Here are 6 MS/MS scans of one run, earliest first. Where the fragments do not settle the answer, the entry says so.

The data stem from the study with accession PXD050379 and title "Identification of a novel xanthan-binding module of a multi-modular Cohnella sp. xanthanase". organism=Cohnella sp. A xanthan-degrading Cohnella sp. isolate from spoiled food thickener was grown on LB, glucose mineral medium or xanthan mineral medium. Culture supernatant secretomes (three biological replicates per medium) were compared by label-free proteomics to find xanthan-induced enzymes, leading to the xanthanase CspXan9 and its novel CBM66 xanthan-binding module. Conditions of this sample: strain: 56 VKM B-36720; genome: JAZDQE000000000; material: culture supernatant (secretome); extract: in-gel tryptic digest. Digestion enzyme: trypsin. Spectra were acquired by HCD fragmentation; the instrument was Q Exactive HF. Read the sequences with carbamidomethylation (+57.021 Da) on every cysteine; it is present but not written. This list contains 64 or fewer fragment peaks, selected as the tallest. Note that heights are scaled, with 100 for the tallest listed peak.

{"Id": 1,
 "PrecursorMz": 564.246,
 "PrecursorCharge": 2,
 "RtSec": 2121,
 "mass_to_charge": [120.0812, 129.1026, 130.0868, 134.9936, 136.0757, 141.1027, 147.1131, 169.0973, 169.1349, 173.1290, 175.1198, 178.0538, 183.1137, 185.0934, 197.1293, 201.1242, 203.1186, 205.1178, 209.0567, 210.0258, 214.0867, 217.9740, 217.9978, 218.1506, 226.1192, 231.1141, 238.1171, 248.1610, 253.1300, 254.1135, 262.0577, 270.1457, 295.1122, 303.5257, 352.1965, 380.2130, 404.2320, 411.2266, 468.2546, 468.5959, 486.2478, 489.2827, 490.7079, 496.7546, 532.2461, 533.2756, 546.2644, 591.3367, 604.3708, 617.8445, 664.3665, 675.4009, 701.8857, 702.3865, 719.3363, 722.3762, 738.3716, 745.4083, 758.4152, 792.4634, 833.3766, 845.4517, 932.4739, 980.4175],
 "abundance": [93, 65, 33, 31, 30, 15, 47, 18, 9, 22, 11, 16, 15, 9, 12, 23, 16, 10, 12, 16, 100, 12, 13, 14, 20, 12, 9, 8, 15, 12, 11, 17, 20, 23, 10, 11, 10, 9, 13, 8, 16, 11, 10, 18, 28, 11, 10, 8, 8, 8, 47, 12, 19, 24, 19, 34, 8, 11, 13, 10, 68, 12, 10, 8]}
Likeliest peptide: no reliable match

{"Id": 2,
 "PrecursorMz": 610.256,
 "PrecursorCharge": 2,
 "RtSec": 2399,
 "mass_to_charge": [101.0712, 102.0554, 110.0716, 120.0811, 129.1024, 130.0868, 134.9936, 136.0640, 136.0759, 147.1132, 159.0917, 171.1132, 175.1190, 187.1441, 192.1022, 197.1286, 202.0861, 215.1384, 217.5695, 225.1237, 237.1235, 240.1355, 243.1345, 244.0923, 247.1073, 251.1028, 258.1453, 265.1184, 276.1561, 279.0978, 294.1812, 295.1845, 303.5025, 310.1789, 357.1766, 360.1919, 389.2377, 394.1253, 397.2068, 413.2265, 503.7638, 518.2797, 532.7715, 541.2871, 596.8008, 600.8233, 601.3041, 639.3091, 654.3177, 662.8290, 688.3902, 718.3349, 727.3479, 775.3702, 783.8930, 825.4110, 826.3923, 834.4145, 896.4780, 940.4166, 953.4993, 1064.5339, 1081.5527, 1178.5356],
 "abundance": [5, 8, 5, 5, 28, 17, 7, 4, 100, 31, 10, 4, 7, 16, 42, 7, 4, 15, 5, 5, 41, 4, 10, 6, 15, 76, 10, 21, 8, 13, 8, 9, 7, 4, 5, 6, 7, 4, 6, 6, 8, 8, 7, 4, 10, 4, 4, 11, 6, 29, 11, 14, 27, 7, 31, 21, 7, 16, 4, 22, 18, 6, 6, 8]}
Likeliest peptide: DYDWNQSYK selected as M+1
Match confidence: 99%
Calculated monoisotopic mass: 1217.4989 Da; Explained intensity: 37%
Fragment matches:
  101.0712 immonium Q
  129.1024 y1-H2O
  130.0868 y1-NH3
  136.0759 immonium Y
  147.1132 y1
  159.0917 immonium W
  251.1028 a2
  279.0978 b2
  310.1789 y2
  394.1253 b3
  397.2068 y3
  639.3091 y5
  940.4166 y7

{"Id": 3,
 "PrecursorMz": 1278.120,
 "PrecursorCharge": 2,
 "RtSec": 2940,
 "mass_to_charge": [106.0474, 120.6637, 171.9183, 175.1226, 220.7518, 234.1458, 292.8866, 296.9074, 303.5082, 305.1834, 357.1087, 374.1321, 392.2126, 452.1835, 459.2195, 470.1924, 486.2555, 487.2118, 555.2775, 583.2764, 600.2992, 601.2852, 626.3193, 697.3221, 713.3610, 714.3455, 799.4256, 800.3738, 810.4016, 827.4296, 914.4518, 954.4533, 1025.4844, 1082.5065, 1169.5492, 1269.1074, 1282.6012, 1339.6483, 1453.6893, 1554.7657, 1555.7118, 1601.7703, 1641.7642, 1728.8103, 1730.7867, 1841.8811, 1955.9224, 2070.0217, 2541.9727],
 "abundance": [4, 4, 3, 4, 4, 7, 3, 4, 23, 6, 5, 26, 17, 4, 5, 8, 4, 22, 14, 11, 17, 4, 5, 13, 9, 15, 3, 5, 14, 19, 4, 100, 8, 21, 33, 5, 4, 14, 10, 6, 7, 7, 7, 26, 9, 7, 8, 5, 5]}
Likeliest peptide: NGGDIINISSTNGLNGAPGSSAYSASK selected as M+3
Match confidence: 65%
Other possibilities: NGGDIINISSTNGLN[Deamidated]GAPGSSAYSASK selected as M+2 (prob. 15%); N[Deamidated]GGDIINISSTNGLNGAPGSSAYSASK selected as M+2 (prob. 5%)
The 1 Da shift has two readings: isotope or deamidation.
Fragment matches for the leading candidate:
  234.1458 y2
  305.1834 y3
  392.2126 y4
  555.2775 y5
  626.3193 y6
  800.3738 y8
  954.4533 y10
  1025.4844 y11
  1082.5065 y12
  1169.5492 b12-NH3
  1339.6483 b14-NH3
  1453.6893 b15-NH3

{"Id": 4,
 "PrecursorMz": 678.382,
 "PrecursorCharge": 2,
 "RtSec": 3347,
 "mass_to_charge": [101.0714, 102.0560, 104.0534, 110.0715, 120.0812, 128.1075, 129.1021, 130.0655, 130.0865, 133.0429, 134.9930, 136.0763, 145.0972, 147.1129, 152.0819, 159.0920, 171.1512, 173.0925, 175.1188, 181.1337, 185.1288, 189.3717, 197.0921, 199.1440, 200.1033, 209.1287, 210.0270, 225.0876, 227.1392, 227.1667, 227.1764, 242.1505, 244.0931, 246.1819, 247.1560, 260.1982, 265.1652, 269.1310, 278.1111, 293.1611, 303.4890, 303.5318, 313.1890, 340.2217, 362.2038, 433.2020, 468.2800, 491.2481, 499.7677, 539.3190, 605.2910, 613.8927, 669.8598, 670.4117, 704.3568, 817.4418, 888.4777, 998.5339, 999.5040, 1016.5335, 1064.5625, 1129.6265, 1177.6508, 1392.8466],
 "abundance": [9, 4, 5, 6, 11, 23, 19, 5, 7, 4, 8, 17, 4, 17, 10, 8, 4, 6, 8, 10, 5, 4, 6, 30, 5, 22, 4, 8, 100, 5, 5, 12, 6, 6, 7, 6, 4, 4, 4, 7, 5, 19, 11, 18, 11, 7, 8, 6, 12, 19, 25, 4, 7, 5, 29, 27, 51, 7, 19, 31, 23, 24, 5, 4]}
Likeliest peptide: [Acetyl]-LAIQALVNESQK
Match confidence: 85%
Calculated monoisotopic mass: 1354.7456 Da; Explained intensity: 72%
Fragment matches:
  101.0714 immonium Q
  102.0560 immonium E
  128.1075 a1
  129.1021 y1-H2O
  130.0865 y1-NH3
  147.1129 y1
  185.1288 AI internal
  199.1440 a2
  200.1033 QA internal
  209.1287 b2-H2O
  227.1392 b2
  242.1505 IQ internal
  244.0931 NE internal
  313.1890 AIQ internal
  340.2217 b3
  362.2038 y3
  468.2800 b4
  491.2481 y4
  499.7677 y9-H2O 2+
  539.3190 b5
  605.2910 y5
  704.3568 y6
  817.4418 y7
  888.4777 y8
  998.5339 y9-H2O
  999.5040 y9-NH3
  1016.5335 y9
  1064.5625 b10-NH3
  1129.6265 y10

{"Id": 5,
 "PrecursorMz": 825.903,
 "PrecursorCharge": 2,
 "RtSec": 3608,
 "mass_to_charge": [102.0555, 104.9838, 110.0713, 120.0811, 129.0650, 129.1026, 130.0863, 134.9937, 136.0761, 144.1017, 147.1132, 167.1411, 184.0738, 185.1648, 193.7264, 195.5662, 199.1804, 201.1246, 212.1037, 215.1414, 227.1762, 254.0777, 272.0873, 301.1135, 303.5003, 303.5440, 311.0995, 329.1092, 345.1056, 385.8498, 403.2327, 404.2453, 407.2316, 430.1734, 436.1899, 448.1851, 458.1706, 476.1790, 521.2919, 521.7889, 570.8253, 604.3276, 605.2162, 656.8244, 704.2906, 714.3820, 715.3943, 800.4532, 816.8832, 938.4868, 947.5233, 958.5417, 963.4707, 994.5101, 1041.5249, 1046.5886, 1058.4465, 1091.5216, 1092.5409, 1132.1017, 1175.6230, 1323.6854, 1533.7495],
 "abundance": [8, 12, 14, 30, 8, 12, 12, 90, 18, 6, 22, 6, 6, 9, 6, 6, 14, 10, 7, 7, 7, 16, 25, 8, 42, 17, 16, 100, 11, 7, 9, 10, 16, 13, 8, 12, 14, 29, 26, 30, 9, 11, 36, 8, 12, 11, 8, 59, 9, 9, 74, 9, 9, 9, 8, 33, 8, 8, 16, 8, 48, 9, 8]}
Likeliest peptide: [Acetyl]-NDGFEVFPVAEAVSK
Match confidence: 80%
Fragment matches:
  102.0555 immonium E
  120.0811 immonium F
  129.0650 a1
  129.1026 y1-H2O
  130.0863 y1-NH3
  147.1132 y1
  254.0777 b2-H2O
  272.0873 b2
  301.1135 a3
  311.0995 b3-H2O
  329.1092 b3
  404.2453 y4
  448.1851 a4
  458.1706 b4-H2O
  476.1790 b4
  604.3276 y6
  605.2162 b5
  704.2906 b6
  800.4532 y8
  947.5233 y9
  1046.5886 y10
  1175.6230 y11

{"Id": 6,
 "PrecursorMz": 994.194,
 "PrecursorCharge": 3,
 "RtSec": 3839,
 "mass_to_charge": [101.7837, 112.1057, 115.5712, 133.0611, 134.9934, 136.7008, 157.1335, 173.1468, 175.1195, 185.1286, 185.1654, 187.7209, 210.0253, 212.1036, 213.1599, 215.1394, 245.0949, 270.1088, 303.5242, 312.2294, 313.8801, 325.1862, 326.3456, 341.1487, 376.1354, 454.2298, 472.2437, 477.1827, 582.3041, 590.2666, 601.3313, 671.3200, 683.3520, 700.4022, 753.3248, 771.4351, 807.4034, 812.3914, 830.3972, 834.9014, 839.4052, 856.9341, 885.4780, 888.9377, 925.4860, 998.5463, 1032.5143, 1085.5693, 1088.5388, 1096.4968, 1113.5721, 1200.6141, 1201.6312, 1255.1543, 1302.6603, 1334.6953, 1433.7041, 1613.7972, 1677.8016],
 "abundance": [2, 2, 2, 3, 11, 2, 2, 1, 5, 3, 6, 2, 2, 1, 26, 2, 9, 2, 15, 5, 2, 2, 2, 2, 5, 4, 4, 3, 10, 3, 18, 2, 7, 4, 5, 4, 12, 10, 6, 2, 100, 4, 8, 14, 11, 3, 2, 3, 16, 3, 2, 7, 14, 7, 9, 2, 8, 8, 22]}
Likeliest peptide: ALESAPELADKSLNDLISDLNAVP[Oxidation]EAIR
Match confidence: 35%
Fragment matches:
  157.1335 a2
  175.1195 y1
  185.1286 b2
  454.2298 b5-H2O
  472.2437 b5
  601.3313 y5
  700.4022 y6
  771.4351 y7
  885.4780 y8
  925.4860 b18-H2O 2+
  998.5463 y9
  1085.5693 y20 2+
  1113.5721 y10
  1200.6141 y11
  1255.1543 y23 2+
  1302.6603 b25-H2O 2+